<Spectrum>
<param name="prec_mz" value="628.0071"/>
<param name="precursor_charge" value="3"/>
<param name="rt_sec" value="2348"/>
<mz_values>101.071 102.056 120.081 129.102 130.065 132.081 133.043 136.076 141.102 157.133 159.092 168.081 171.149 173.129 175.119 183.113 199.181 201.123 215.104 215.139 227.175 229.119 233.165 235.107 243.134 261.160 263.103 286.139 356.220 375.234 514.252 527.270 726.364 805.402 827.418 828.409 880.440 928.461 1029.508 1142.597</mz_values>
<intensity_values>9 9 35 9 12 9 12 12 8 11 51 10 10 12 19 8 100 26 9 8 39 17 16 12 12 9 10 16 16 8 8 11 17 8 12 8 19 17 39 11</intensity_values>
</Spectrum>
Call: IIEVVDAITTTAQSHQR
Match probability: 99%
Molecular formula: C80H136N24O28 | Mass error: +2.1 ppm | Intensity explained: 56% | Neutral mass: 1880.999 Da
Identified fragments:
immonium Q 101.071
immonium E 102.056
y1 175.119
a2 199.181
EV-CO internal 201.123
VD internal 215.104
IT internal 215.139
b2 227.175
EV internal 229.119
IE internal 243.134
VDA internal 286.139
b3 356.220
y4 527.270
y6 726.364
y7 827.418
y8 928.461
y9 1029.508
y10 1142.597

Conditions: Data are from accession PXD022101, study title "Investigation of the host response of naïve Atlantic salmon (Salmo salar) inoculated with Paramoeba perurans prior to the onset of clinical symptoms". Taxon: Salmo salar. Sample details: material: blood serum. Digestion protease: trypsin. Spectra from Q Exactive, fragmentation method HCD.